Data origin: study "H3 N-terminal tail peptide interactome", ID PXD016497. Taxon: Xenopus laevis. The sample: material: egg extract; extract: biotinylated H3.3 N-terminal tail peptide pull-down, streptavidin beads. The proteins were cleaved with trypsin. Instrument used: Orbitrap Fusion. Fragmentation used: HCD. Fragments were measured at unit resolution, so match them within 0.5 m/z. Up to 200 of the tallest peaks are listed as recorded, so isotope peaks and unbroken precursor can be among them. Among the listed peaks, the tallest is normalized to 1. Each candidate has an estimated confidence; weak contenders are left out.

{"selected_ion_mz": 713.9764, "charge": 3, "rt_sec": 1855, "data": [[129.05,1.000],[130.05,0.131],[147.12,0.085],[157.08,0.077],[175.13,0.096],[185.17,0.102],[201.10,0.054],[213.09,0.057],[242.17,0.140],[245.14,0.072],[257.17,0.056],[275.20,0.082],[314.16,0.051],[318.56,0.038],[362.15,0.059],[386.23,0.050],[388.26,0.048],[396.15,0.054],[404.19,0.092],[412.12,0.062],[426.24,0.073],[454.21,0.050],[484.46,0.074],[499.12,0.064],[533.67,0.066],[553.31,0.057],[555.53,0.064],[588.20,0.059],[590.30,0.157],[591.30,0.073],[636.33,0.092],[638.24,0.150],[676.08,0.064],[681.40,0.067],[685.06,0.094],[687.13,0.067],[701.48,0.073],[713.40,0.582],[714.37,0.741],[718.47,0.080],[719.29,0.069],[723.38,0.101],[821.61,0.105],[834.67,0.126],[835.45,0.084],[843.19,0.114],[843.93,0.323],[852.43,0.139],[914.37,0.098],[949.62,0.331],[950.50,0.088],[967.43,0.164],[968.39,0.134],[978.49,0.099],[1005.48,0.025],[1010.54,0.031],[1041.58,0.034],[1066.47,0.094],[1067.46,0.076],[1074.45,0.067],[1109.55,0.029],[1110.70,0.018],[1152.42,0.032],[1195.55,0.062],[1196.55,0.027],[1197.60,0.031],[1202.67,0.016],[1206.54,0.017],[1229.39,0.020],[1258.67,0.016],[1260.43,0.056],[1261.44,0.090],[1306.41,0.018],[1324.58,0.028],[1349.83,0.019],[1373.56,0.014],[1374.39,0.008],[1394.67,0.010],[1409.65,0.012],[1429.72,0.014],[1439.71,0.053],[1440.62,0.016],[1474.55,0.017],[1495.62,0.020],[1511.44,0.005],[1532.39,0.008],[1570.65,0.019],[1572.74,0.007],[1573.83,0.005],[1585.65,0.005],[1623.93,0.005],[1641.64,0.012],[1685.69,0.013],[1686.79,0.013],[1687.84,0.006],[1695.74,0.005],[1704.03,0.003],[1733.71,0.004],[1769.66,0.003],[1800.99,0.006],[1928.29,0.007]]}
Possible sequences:
- SPEGQAMDEEVDESGEFKR (0.99)
PTMs: none; Calculated monoisotopic mass: 2138.9062 Da; Share of listed intensity explained: 23%; Neutral mass: 2138.907 Da; Residues the ladder does not order: G4-Q5, G15-K18
Fragment annotation:
175.13,y(1)
185.17,b(2)
314.16,b(3)
362.15,y(6)^2
484.46,y(8)^2
499.12,b(5)
533.67,y(9)^2
553.31,b(6)-NH3
636.33,y(5)
685.06,y(18)^3
723.38,y(6)
821.61,y(14)^2
852.43,y(7)
914.37,y(16)^2
967.43,y(8)
978.49,y(17)^2
1066.47,y(9)
1067.46,y(9) M+1
1074.45,b(10)
1195.55,y(10)
1196.55,y(10) M+1
1324.58,y(11)
1439.71,y(12)
1440.62,y(12) M+1
1570.65,y(13)